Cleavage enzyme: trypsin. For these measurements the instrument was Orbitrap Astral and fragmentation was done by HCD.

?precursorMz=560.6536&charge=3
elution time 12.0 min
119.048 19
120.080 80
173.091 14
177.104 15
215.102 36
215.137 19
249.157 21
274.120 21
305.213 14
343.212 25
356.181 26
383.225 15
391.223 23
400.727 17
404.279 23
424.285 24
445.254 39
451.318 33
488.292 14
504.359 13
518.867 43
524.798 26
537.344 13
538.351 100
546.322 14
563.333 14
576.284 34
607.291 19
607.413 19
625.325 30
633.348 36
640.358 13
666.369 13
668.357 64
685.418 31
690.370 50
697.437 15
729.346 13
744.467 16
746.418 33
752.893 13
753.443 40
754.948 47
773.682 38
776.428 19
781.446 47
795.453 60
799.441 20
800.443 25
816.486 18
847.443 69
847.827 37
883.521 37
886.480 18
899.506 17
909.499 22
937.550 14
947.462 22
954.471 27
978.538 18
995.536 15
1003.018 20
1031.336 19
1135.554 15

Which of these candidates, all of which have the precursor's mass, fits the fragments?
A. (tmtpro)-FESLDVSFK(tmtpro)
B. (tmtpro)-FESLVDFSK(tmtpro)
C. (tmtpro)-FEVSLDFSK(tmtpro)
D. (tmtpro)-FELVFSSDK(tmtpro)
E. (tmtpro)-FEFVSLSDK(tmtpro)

Answer: B ((tmtpro)-FESLVDFSK(tmtpro)).

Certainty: 99%
Identified fragments: 451.32 -> y1+ +K(tmtpro); 538.35 -> y2+ +S; 685.42 -> y3+ +F; 343.21 -> y3++; 800.44 -> y4+ +D; 400.73 -> y4++; 899.51 -> y5+ +V; 668.36 -> b3+ +(tmtpro)-FES; 781.45 -> b4+ +L; 995.54 -> b6+ +VD; 424.29 -> a1+; 640.36 -> a3+; 753.44 -> a4+; 120.08 -> immonium F; 305.21 -> intact tag